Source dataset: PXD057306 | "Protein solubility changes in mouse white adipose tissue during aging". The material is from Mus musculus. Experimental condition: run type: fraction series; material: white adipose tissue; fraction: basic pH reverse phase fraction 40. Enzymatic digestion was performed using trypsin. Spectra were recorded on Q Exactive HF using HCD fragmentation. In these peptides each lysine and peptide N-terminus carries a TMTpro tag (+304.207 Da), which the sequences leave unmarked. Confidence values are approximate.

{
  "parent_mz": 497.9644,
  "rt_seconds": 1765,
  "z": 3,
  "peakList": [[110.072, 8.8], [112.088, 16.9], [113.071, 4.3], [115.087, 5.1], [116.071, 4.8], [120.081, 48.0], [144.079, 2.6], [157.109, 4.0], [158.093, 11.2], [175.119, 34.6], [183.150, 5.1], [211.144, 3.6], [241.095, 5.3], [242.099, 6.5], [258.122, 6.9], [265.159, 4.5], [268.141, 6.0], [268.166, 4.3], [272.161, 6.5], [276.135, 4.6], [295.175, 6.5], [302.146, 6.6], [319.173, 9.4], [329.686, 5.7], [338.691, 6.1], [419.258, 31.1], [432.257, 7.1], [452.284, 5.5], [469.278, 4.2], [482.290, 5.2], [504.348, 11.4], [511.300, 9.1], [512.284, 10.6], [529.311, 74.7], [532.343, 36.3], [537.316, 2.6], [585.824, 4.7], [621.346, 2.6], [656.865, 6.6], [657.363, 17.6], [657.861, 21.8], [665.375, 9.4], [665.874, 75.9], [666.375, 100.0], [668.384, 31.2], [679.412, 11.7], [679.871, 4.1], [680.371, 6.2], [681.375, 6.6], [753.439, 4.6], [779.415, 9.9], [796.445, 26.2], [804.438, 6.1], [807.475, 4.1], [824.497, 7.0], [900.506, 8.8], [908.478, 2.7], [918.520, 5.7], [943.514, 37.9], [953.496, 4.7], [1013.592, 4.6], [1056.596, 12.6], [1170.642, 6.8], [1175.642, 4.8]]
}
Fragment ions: y1+ at 175.12; y3+ at 319.17; y4+ at 432.26; y5+ at 529.31; y5++ at 265.16; y9++ at 537.32; b1+ at 419.26; b2+ at 532.34; b3+ at 679.41; b4+ at 807.48; b5++ at 482.29; y1-H2O+ at 157.11; y1-NH3+ at 158.09; y3-NH3+ at 302.15; y5-H2O+ at 511.30; y5-NH3+ at 512.28; y6-NH3+ at 668.38; y7-NH3+ at 796.45; y8-NH3+ at 943.51; y9-NH3+ at 1056.60; a2+ at 504.35; int(PL-CO) at 183.15; int(PL) at 211.14; int(PLG) at 268.17; int(FQ) at 276.14; imm R-NH3 at 112.09; imm F at 120.08
Candidates, best first:
* NIFQRPLGSR | 0.99
Molecular formula: C60[13C]7H111N19[15N]2O17
Theoretical neutral mass: 1490.8642 Da
Share of listed intensity explained: 53%
Bond coverage: 8 of 9
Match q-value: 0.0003
Protein: Collagen alpha-3(VI) chain (Col6a3, E9PWQ3)
Residues: 1319-1328
Neutral mass: 1490.871 Da